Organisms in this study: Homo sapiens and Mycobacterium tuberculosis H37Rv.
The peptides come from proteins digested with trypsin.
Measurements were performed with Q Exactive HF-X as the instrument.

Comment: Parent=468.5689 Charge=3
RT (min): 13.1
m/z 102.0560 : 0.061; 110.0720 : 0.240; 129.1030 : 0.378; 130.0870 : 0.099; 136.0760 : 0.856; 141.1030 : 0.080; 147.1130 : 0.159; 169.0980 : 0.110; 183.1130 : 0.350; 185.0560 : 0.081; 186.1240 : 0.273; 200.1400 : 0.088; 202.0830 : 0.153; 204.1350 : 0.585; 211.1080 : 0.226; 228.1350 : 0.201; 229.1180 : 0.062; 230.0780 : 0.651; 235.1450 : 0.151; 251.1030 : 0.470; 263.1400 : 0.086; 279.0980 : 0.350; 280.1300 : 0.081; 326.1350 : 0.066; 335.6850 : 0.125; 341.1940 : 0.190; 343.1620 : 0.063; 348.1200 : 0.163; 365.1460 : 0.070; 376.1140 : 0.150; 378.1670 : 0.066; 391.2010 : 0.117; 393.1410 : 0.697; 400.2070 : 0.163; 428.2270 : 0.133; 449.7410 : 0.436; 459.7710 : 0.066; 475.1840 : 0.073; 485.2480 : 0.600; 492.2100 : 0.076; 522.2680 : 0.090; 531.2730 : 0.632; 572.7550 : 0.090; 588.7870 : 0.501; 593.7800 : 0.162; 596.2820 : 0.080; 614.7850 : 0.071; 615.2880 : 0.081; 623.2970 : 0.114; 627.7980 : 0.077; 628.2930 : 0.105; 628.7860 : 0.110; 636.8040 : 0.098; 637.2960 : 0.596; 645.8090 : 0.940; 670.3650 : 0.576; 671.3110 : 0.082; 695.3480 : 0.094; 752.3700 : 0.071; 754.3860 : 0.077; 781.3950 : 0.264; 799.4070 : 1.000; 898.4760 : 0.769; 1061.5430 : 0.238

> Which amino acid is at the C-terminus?
K = lysine.

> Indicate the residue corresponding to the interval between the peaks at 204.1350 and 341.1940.
The interval measures 137.0590 and matches histidine (H), residue mass 137.0589.

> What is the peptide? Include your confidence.
1) INDYVEK[+57.0215]GSHGK (fairly high)

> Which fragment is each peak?
ion	m/z
imm(E)	102.0560
imm(H)	110.0720
y1-H2O	129.1030
y1-NH3	130.0870
imm(Y)	136.0760
y1	147.1130
y2-H2O	186.1240
a2	200.1400
internal ND-CO	202.0830
y2	204.1350
b2-NH3	211.1080
b2	228.1350
internal VE	229.1180
internal ND	230.0780
internal YV-CO	235.1450
internal DY-CO	251.1030
internal YV	263.1400
internal DY	279.0980
b3-NH3	326.1350
y6++	335.6850
y3	341.1940
b3	343.1620
internal DYV	378.1670
y7-H2O++	391.2010
internal NDY	393.1410
y7++	400.2070
y4	428.2270
y8++	449.7410
y5	485.2480
internal NDYV	492.2100
y9-H2O++	522.2680
y9++	531.2730
y10++	588.7870
y11-H2O++	636.8040
y11-NH3++	637.2960
y11++	645.8090
y6	670.3650
y7-H2O	781.3950
y7	799.4070
y8	898.4760
y9	1061.5430